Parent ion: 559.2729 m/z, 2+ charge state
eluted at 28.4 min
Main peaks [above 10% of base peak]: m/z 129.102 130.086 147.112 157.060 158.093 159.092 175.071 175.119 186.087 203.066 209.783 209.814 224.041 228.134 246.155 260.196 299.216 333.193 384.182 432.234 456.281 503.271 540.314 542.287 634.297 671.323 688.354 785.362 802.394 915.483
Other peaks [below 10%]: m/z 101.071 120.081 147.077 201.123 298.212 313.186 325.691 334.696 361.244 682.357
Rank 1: SDLNQGAWAR
Confidence: 99%
Alternatives: none close
Molecular formula: C47H72N16O16; Calculated monoisotopic mass: 1116.5312 Da; Intensity explained: 49%; Bond coverage: 7 of 9; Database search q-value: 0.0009; Observed mass: 1116.531 Da; Order taken from the database: S1-D2, Q5-G6
Fragment ions: 802.39 is y7; 175.12 is y1; 688.35 is y6; 432.23 is y3; 246.16 is y2; 203.07 is b2; 785.36 is y7-NH3; 228.13 is int. LN; 158.09 is y1-NH3; 915.48 is y8; 186.09 is int. QG; 175.07 is a2; 671.32 is y6-NH3; 503.27 is y4; 159.09 is imm. W; 101.07 is imm. Q

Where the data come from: enzyme=trypsin. Instrument: Q Exactive HF.